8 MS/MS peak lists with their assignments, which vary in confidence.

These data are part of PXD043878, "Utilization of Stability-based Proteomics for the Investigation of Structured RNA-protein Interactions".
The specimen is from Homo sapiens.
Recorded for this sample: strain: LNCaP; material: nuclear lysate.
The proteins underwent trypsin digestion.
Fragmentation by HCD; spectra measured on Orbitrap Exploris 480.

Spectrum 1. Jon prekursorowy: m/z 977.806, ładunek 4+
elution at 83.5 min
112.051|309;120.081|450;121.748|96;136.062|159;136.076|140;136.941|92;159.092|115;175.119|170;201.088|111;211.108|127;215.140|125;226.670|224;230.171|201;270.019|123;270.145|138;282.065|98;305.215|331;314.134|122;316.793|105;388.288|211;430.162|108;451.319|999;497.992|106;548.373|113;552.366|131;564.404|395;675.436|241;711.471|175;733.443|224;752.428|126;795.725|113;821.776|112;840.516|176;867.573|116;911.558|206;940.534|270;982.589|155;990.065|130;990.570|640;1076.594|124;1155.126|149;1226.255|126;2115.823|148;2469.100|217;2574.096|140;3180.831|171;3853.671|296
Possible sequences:
- [TMTpro]-TLVDIAK[TMTpro]SQDAEVGDGTTSVTLLAAEFLK[TMTpro] at M+3 (confidence 90%)
Theoretical neutral mass: 3904.1867 Da
Explained intensity: 49%
Backbone bonds with an ion: 11 of 28
Protein: T-complex protein 1 subunit eta (CCT7, Q99832)
Residues the ladder does not order: T1-D4, I5-K7, S8-E12, G14-T17, T18-L23
Ions assigned: y1 (451.319); y2 (564.404); y3 (711.471); y4 (840.516); y5 (911.558); y6 (982.589); b4 (733.443); b7 2+ (675.436); b12 2+ (940.534); b13 2+ (990.065); b17 2+ (1155.126); imm(F) (120.081); whole tag (305.215); b13 2+ isotope (990.570)

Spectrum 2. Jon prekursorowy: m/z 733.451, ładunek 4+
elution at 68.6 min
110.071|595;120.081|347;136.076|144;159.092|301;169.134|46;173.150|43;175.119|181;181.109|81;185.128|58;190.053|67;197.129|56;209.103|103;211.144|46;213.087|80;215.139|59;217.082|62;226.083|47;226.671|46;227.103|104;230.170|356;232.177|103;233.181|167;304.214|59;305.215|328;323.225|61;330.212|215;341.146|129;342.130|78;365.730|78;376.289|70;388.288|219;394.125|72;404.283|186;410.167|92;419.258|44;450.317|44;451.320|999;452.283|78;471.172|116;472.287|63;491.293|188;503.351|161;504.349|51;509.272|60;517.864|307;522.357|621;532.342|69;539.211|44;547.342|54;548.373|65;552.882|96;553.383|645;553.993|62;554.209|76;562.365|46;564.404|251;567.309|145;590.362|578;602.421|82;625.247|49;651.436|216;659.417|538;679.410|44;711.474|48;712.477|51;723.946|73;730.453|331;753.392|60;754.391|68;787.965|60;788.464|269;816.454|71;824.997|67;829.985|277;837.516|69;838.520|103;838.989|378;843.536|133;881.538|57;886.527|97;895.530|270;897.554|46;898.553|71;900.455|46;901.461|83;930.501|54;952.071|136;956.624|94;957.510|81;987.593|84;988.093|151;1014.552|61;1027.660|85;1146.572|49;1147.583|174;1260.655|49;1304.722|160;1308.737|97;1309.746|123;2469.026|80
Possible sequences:
- [TMTpro]-VVVK[TMTpro]APDEETLIALLAHAK[TMTpro] at M+1 (confidence 99%)
Theoretical neutral mass: 2928.7834 Da
Explained intensity: 54%
Backbone bonds with an ion: 16 of 18
Protein: Peptidyl-tRNA hydrolase 2, mitochondrial (PTRH2, Q9Y3E5)
Residues the ladder does not order: P6-E8
Ions assigned: y1 (451.320); y2 (522.357); y3 (659.417); y3 2+ (330.212); y4 (730.453); y4 2+ (365.730); y5 (843.536); y6 (956.624); y7 (1027.660); b1 (404.283); b2 (503.351); b3 (602.421); b4 2+ (517.864); b5 2+ (553.383); b8 2+ (723.946); b9 2+ (788.464); b10 2+ (838.989); b11 2+ (895.530); b12 2+ (952.071); b13 2+ (987.593); y2-H2O (504.349); y8-NH3 2+ (562.365); b10-H2O 2+ (829.985); b11-H2O 2+ (886.527); a1 (376.289); internal-AH-CO (181.109); internal-IA (185.128); internal-TL-H2O (197.129); internal-AH (209.103); internal-PD (213.087); internal-TL (215.139); internal-PDE (342.130); internal-PDEE (471.172); imm(H) (110.071); whole tag (305.215); b13 2+ isotope (988.093)

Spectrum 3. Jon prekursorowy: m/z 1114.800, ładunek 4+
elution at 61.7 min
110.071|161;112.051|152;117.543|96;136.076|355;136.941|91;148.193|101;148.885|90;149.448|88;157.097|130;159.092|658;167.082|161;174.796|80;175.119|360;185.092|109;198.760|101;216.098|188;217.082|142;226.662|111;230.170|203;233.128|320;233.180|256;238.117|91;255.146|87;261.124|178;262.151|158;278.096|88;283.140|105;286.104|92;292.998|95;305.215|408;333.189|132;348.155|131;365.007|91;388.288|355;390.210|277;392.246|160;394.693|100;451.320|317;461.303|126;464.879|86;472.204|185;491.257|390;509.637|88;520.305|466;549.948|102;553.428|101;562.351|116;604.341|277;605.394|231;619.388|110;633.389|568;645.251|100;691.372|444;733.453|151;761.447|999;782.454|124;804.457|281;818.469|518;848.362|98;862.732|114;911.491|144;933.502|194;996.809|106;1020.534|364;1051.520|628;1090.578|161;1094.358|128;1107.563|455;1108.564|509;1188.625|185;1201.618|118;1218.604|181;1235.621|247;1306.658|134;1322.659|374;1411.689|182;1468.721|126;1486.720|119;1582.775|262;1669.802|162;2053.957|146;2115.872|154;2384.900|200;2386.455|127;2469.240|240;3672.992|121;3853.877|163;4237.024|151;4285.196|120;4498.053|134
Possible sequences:
- [TMTpro]-SQLQGPSSSEYWK[TMTpro]EWPSAESPYSQSSELSLTGASR at M+1 (confidence 99%)
Theoretical neutral mass: 4454.1799 Da
Explained intensity: 64%
Backbone bonds with an ion: 22 of 34
Protein: Homeobox protein cut-like 1 (CUX1, P39880)
Residues the ladder does not order: P6-Y11, W12-W15, P16-E19, P21-Y22
Ions assigned: y1 (175.119); y2 (262.151); y3 (333.189); y4 (390.210); y5 (491.257); y6 (604.341); y7 (691.372); y8 (804.457); y9 (933.502); y10 (1020.534); y11 (1107.563); y12 (1235.621); y13 (1322.659); y15 (1582.775); y16 (1669.802); y20 (2053.957); b1 (392.246); b2 (520.305); b3 (633.389); b4 (761.447); b5 (818.469); b11 (1468.721); b15 2+ (1201.618); y12-NH3 (1218.604); a3 (605.394); a4 (733.453); internal-PS-CO (157.097); internal-PS-H2O (167.082); internal-PS (185.092); internal-SQ (216.098); internal-SE (217.082); internal-PY-CO (233.128); internal-PY (261.124); internal-QGP (283.140); internal-SPY (348.155); internal-PSAES (472.204); internal-K[TMTpro]E (562.351); internal-WK[TMTpro] (619.388); internal-YWK[TMTpro] (782.454); internal-EYWK[TMTpro] (911.491); imm(Y) (136.076); imm(W) (159.092); whole tag (305.215); y11 isotope (1108.564)

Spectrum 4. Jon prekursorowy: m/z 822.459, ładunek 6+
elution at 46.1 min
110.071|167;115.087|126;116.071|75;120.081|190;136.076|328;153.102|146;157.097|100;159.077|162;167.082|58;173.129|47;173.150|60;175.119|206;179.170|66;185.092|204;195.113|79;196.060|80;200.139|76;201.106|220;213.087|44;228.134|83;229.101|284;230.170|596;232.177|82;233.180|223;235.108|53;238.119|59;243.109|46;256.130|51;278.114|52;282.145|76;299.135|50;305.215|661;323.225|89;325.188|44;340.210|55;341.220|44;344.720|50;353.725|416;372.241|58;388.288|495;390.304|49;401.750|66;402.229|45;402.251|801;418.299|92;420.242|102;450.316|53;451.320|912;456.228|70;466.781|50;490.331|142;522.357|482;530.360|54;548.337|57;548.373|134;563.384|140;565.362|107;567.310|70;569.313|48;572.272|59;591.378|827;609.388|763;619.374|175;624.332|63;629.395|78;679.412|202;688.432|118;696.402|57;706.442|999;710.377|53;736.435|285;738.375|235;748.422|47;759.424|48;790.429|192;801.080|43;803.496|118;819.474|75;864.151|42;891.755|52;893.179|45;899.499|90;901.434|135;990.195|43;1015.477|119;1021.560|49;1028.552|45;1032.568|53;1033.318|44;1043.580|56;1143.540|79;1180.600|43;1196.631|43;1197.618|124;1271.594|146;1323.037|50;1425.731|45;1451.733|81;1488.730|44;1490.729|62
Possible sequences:
- TGK[TMTpro]PMINLYTDK[TMTpro]DTGK[TMTpro]PK[TMTpro]GEATVSFDDPPSAK[TMTpro] (confidence 90%)
Theoretical neutral mass: 4928.7276 Da
Explained intensity: 59%
Backbone bonds with an ion: 11 of 31
Protein: TATA-binding protein-associated factor 2N (TAF15, Q92804)
Residues the ladder does not order: T1-G2, N7-D13, T14-D27
Ions assigned: y1 (451.320); y2 (522.357); y3 (609.388); y4 (706.442); y4 2+ (353.725); y5 (803.496); y5 2+ (402.251); b2 (159.077); b3 (591.378); b4 (688.432); b4 2+ (344.720); b5 (819.474); b6 2+ (466.781); b13 2+ (1043.580); a3 (563.384); internal-PS-CO (157.097); internal-PS-H2O (167.082); internal-PS (185.092); internal-PP (195.113); internal-IN-CO (200.139); internal-PM-CO (201.106); internal-DP (213.087); internal-IN (228.134); internal-PM (229.101); internal-SF (235.108); internal-PSA-H2O (238.119); internal-PSA (256.130); internal-PPS (282.145); internal-INL (341.220); internal-PMIN (456.228); internal-GK[TMTpro] (490.331); internal-K[TMTpro]P (530.360); internal-DK[TMTpro] (548.337); internal-PMINL (569.313); internal-K[TMTpro]GE (619.374); imm(F) (120.081); imm(Y) (136.076); whole tag (305.215)

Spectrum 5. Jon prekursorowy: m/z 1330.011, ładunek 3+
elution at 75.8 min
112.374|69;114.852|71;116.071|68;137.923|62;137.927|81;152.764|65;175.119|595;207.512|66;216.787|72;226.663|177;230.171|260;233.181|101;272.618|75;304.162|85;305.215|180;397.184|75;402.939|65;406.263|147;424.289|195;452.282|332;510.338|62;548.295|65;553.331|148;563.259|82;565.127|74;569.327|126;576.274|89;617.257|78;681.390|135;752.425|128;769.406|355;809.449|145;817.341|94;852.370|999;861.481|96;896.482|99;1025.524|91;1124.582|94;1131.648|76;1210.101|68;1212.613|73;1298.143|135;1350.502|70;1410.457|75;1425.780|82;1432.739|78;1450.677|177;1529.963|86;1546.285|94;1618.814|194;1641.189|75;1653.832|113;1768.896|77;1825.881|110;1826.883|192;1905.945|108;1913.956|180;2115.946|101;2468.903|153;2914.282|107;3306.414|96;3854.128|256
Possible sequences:
- [TMTpro]-FTQAGSEVSALLGRIPSAVGYQPTLATDMGTMQER at M+1 (confidence 85%)
Theoretical neutral mass: 3986.0202 Da
Explained intensity: 44%
Backbone bonds with an ion: 14 of 34
Protein: ATP synthase F(1) complex subunit beta, mitochondrial (ATP5F1B, P06576)
Residues the ladder does not order: S9-R14, I15-Q22, P23-D28, M29-T31, M32-Q33
Ions assigned: y1 (175.119); y2 (304.162); y4 (563.259); y7 (852.370); y13 (1450.677); y29 2+ (1546.285); y32 2+ (1653.832); b1 (452.282); b2 (553.331); b3 (681.390); b4 (752.425); b5 (809.449); b6 (896.482); b7 (1025.524); b8 (1124.582); b14 2+ (861.481); a1 (424.289); whole tag (305.215)

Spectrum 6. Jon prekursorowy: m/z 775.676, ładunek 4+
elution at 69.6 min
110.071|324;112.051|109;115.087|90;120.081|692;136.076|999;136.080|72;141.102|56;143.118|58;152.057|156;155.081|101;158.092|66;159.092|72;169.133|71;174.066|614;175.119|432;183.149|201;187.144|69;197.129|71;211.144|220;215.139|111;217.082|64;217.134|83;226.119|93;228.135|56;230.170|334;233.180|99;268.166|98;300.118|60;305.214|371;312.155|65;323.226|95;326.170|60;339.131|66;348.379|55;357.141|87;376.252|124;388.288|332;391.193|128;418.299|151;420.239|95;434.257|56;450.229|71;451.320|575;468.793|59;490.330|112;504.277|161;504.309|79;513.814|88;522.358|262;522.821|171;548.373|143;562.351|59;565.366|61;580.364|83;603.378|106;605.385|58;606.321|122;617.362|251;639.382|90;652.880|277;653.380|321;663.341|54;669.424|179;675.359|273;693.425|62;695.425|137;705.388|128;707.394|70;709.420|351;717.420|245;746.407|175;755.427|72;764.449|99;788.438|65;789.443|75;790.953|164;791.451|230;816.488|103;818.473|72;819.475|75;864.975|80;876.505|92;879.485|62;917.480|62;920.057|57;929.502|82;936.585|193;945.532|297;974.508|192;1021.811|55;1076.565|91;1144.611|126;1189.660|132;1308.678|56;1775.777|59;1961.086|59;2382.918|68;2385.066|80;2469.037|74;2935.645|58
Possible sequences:
- [TMTpro]-YGK[TMTpro]SPYLYPLYGLGELPQGFAR at M+2 (confidence 90%)
Theoretical neutral mass: 3096.6934 Da
Explained intensity: 34%
Backbone bonds with an ion: 10 of 21
Residues the ladder does not order: Y1-S4, P5-Y6, P9-Y11, G12-L13, P17-A21
Ions assigned: y1 (175.119); y6 (675.359); y7 (788.438); y8 (917.480); y9 (974.508); y11 (1144.611); b4 2+ (522.821); b6 2+ (652.880); b7 2+ (709.420); b8 2+ (790.953); y1-NH3 (158.092); b4-H2O 2+ (513.814); internal-GLG (228.135); imm(F) (120.081); imm(Y) (136.076); whole tag (305.214); b6 2+ isotope (653.380); y7 isotope (789.443); b8 2+ isotope (791.451)

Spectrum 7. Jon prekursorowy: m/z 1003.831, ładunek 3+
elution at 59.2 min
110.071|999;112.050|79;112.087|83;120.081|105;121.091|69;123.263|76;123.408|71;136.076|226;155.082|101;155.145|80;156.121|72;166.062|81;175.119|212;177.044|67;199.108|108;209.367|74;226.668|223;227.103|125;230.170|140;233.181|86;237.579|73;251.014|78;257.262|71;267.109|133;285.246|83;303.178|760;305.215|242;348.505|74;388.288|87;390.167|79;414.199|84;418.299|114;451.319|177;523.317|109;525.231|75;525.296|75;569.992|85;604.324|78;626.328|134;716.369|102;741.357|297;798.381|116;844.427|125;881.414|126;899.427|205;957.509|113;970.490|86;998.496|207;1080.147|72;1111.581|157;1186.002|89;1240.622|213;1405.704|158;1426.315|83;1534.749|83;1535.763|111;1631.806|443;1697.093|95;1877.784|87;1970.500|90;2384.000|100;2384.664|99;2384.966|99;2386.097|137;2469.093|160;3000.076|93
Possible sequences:
- [TMTpro]-FACN[Deamidated]GTVIEHPEYGEVIQLQGDQR at M+1 (confidence 90%)
Theoretical neutral mass: 3007.4670 Da
Explained intensity: 62%
Backbone bonds with an ion: 16 of 23
Residues the ladder does not order: F1-A2, Y13-V16, L19-D22
Ions assigned: y1 (175.119); y2 (303.178); y6 (716.369); y7 (844.427); y8 (957.509); y12 (1405.704); y13 (1534.749); y14 (1631.806); b2 (523.317); b3 (626.328); b4 (741.357); b5 (798.381); b6 (899.427); b7 (998.496); b8 (1111.581); b9 (1240.622); b6-H2O (881.414); internal-PE-CO (199.108); internal-PE (227.103); internal-EH (267.109); internal-PEY (390.167); internal-LQGD (414.199); imm(H) (110.071); imm(R-NH3) (112.087); imm(F) (120.081); imm(Y) (136.076); whole tag (305.215); y13 isotope (1535.763)

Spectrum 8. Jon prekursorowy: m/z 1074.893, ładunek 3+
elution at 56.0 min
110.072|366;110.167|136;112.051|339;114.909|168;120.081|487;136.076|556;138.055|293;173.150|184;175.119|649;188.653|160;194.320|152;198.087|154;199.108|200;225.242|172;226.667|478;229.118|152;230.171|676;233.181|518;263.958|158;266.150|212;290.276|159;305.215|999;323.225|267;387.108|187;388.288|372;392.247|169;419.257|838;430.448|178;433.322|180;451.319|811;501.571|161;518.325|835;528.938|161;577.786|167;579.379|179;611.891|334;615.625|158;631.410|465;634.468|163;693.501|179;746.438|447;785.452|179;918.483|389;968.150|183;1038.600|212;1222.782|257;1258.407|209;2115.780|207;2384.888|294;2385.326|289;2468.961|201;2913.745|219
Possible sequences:
- [TMTpro]-NVIDGDLCEQFNSMEPNK[TMTpro]QK[TMTpro] at M+1 (confidence 55%)
- [TMTpro]-NVIDGDLCEQFN[Deamidated]SMEPNK[TMTpro]QK[TMTpro] (confidence 30%)
The extra dalton could be deamidation or an isotope peak.
Protein: Splicing factor 3B subunit 3 (SF3B3, Q15393)
Ions assigned, taking the likeliest candidate: y1 (451.319); y2 (579.379); y5 (1222.782); y5 2+ (611.891); y8 2+ (785.452); b1 (419.257); b2 (518.325); b3 (631.410); b4 (746.438); b6 (918.483); imm(F) (120.081); whole tag (305.215)